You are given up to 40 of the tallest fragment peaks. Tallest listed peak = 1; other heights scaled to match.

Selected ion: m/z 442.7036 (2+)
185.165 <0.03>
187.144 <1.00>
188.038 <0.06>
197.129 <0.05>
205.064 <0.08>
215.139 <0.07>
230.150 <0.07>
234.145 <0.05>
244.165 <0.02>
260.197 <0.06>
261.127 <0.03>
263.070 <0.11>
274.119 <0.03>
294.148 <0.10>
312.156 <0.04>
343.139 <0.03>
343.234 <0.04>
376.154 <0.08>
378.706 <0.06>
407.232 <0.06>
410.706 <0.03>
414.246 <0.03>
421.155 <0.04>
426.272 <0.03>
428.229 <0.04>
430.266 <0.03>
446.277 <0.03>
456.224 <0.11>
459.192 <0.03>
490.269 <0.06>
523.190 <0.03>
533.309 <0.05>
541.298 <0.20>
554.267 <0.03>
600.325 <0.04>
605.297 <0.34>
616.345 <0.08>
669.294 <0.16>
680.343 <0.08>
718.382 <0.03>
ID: GM(ox)M(ox)SWLK
Estimated probability: 0.90
Runners-up: none
PTMs: oxidation on M2 and oxidation on M3 | Formula: C38H61N9O11S2 | Explained intensity: 11% | Bonds covered: 4 of 6 | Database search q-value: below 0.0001 | Protein: Ketol-acid reductoisomerase (NADP(+)) (ilvC, Q8KER7) | Position in protein: 322-328 | Organism: Chlorobaculum tepidum | Observed mass: 883.393 Da | Stretches of unproven order: G1-M2, L6-K7
Explained peaks: y2 +LK (260.197), y3 +W (446.277), y4 +S (533.309), y5 +M(ox) (680.343), b2 +GM(ox) (205.064), y5-CH4SO (616.345), precursor-CH4SO²⁺ (410.706)

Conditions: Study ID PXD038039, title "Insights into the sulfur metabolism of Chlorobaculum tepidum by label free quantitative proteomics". The sample was taken from Chlorobaculum tepidum TLS. Recorded for this sample: material: whole cell lysate; time: 40 hours post incubation. Digestion: trypsin. The spectra were recorded with HCD fragmentation.